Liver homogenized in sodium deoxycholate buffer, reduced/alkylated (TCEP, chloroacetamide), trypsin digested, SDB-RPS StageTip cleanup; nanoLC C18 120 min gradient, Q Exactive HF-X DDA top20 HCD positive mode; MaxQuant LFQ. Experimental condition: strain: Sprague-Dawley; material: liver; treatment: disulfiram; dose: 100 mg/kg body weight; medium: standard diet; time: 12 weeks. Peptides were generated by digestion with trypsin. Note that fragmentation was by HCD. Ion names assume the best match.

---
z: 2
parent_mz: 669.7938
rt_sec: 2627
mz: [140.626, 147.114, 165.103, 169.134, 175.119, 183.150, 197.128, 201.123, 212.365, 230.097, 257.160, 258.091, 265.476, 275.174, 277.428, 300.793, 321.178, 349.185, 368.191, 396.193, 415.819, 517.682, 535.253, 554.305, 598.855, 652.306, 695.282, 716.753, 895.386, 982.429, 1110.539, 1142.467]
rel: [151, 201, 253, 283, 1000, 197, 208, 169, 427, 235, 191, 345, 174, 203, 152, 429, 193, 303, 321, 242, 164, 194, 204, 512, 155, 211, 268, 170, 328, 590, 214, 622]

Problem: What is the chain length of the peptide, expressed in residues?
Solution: It contains 12 residues.

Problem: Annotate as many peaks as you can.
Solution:
175.12 y1
1142.47 y10
982.43 y9
258.09 int(PC[Carbamidomethyl])
895.39 y8
349.19 y3
169.13 a2
695.28 y6
230.10 int(PC[Carbamidomethyl]-CO)
197.13 b2
535.25 y5
201.12 int(SL)

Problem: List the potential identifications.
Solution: VPC[Carbamidomethyl]SSLC[Carbamidomethyl]ADSSR [99%]

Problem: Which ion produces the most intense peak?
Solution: m/z 175.119 = y1; the last residue (R), charge 1+.

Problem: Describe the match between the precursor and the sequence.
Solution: We calculate m/z 669.7925, so the error is +2.0 ppm.